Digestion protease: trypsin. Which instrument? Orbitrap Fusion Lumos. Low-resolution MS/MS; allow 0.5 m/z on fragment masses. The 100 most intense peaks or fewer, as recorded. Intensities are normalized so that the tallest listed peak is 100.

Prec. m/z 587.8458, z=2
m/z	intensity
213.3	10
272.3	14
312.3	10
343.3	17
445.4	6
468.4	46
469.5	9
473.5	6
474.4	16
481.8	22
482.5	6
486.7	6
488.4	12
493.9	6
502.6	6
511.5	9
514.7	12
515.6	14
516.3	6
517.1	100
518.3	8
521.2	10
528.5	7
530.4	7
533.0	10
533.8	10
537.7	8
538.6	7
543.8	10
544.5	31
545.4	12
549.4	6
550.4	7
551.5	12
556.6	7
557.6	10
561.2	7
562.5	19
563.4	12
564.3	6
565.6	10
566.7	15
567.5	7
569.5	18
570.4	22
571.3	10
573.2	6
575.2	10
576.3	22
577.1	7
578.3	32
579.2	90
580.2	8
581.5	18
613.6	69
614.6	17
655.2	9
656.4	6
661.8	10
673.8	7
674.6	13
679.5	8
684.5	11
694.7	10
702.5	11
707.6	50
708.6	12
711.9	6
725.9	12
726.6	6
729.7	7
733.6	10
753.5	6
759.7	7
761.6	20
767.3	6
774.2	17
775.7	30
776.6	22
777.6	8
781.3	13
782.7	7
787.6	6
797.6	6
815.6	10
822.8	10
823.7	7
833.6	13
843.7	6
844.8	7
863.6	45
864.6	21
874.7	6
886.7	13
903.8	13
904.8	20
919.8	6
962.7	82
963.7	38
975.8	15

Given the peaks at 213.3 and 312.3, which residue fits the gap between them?
The gap equals 99.0 and corresponds to valine (V), which has a residue mass of 99.1.

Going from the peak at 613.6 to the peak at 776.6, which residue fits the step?
The spacing comes out at 163.0. That corresponds to tyrosine (Y), residue mass 163.1.

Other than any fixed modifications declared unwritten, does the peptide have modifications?
Modifications to report: none.

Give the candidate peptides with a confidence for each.
* VIVSYPDLLR (confidence 0.99)

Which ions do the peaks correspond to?
213.3 = b2 | 312.3 = b3 | 516.3 = y4 | 544.5 = b5-H2O | 545.4 = b5-H2O M+1 | 562.5 = b5 | 579.2 = parent-H2O++ | 613.6 = y5 | 614.6 = y5 M+1 | 776.6 = y6 | 777.6 = y6 M+1 | 863.6 = y7 | 864.6 = y7 M+1 | 962.7 = y8 | 963.7 = y8 M+1

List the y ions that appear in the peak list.
y4, y5, y6, y7 and y8.

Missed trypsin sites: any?
Zero missed sites.